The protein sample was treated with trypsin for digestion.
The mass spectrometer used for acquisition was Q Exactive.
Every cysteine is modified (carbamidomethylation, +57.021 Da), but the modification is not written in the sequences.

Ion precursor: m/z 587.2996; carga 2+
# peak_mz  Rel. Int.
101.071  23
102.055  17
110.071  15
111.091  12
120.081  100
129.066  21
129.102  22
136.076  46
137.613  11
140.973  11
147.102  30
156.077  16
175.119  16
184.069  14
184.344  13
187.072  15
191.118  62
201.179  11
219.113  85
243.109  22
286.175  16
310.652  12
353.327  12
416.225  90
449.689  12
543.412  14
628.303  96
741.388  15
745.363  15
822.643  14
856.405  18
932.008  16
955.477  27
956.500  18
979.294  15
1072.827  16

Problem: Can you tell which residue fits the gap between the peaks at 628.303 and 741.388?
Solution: The match is leucine or isoleucine (L/I): gap 113.085, residue mass 113.084.

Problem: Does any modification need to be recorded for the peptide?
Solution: Nope.

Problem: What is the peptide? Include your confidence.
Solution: FAVDLPDGPSR 0.99

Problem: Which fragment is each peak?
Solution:
- 120.081: immonium F
- 628.303: y6
- 416.225: y4
- 219.113: b2
- 191.118: a2
- 955.477: y9
- 856.405: y8
- 175.119: y1
- 741.388: y7

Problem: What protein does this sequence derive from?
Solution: Homogentisate 1,2-dioxygenase (HGO, Q5VRH4), residues 209 to 219 (not unique: other genes encoding it, 1).

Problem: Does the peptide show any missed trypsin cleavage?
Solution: Missed cleavages: none.